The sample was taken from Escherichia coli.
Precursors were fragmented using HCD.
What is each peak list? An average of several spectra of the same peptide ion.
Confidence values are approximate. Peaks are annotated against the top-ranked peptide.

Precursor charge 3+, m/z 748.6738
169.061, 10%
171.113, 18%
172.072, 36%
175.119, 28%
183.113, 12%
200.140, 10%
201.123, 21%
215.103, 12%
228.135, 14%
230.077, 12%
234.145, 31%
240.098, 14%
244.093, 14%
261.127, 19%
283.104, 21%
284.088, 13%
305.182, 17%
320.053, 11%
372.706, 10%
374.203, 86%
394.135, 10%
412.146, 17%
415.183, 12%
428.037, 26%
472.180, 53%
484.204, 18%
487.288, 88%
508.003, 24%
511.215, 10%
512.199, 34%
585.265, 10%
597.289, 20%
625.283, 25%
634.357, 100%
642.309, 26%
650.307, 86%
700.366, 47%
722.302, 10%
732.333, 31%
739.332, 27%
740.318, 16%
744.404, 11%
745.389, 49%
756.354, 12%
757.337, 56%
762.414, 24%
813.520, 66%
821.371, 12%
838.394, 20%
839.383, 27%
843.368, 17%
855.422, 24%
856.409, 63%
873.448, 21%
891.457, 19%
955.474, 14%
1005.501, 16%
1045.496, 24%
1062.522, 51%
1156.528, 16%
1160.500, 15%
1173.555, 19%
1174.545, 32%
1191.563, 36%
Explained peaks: {"171.113": "b2", "172.072": "internal GN", "200.140": "internal NI-CO", "215.103": "internal N(+0.98)V", "228.135": "internal NI", "230.077": "internal DN", "234.145": "y2", "244.093": "internal NE", "305.182": "y3", "374.203": "y4-H3PO4", "415.183": "b4", "472.180": "y4", "487.288": "y5-H3PO4", "511.215": "b5-H2O", "512.199": "b5-NH3", "585.265": "y5", "625.283": "b6-NH3", "634.357": "y6-H3PO4", "642.309": "b6", "732.333": "y6", "739.332": "b7-H2O", "757.337": "b7", "762.414": "y7-H3PO4", "838.394": "b8-H2O", "839.383": "b8-NH3", "843.368": "y7-NH3", "856.409": "b8", "891.457": "y8-H3PO4", "955.474": "b9", "1005.501": "y9-H3PO4", "1062.522": "y10-H3PO4", "1160.500": "y10", "1191.563": "y11-H3PO4"}
Matches:
- LGEDNIN(+0.98)VVEGNEQFIS(+79.97)ASK - 90%
Chemical formula: C92H147N24O39P | Matched intensity: 59% | Residues whose order the peaks leave open: L1-G2, E3-D4, N5-I6, G11-Q14, S19-K20